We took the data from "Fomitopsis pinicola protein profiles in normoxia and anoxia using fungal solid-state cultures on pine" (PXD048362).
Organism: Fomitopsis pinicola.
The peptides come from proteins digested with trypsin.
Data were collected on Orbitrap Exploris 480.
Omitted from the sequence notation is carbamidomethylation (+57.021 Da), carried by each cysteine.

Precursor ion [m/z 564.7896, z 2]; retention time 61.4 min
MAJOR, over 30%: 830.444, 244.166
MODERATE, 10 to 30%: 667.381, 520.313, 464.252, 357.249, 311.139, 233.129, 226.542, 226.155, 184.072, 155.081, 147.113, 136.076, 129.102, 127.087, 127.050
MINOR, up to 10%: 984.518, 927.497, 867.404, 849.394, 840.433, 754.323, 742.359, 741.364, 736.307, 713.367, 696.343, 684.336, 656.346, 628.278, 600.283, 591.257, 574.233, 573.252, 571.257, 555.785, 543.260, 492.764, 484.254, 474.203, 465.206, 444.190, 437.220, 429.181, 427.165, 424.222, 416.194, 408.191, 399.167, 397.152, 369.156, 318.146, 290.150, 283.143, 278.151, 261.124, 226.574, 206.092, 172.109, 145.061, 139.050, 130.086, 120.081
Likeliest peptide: GSGPYFYLPK [very high]
Modified residues: none
Molecular formula: C56H77N11O14
Calculated mass: 1127.5651 Da
Mass error: -0.4 ppm
Matched intensity: 85%
Residues whose order the peaks leave open: G1-S2
Matched peaks: 120.08 imm F, 127.05 b2-H2O, 127.09 GP-CO internal, 129.10 y1-H2O, 130.09 y1-NH3, 136.08 imm Y, 145.06 b2, 147.11 y1, 155.08 GP internal, 184.07 b3-H2O, 226.16 y2-H2O, 233.13 PY-CO internal, 244.17 y2, 261.12 PY internal, 283.14 YF-CO internal, 311.14 YF internal, 318.15 GPY internal, 357.25 y3, 408.19 PYF internal, 424.22 FYL internal, 444.19 b5-H2O, 464.25 y7++, 474.20 YFY internal, 484.25 y8-NH3++, 492.76 y8++, 520.31 y4, 555.79 parent-H2O++, 571.26 PYFY internal, 591.26 b6-H2O, 667.38 y5, 684.34 PYFYL internal, 754.32 b7-H2O, 830.44 y6, 867.40 b8-H2O, 927.50 y7, 984.52 y8